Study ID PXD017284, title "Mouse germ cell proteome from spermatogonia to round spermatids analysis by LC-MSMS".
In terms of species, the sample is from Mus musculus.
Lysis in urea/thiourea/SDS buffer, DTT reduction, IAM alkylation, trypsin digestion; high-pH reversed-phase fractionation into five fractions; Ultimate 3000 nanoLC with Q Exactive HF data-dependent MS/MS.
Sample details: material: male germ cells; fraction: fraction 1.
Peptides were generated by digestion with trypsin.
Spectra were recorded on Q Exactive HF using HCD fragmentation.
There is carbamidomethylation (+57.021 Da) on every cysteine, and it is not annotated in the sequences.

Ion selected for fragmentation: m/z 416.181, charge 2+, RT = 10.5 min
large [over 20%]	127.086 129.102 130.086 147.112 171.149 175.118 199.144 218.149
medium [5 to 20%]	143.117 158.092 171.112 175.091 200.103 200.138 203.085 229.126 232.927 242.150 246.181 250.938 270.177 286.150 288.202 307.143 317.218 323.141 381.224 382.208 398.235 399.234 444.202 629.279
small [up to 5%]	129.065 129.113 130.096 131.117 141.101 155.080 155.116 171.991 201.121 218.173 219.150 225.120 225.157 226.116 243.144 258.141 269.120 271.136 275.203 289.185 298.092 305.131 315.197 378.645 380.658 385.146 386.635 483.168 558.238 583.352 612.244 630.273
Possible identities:
- AMANHCK (99%)
Mods: only the fixed ones; Calculated monoisotopic mass: 830.3527 Da; Matched intensity: 28%; Bonds covered: 6 of 6; Neutral mass: 830.347 Da
Peaks accounted for: 129.102 y1-H2O, 130.086 y1-NH3, 147.112 y1, 175.091 a2, 203.085 b2, 307.143 y2, 380.658 y6(2+), 444.202 y3, 558.238 y4, 629.279 y5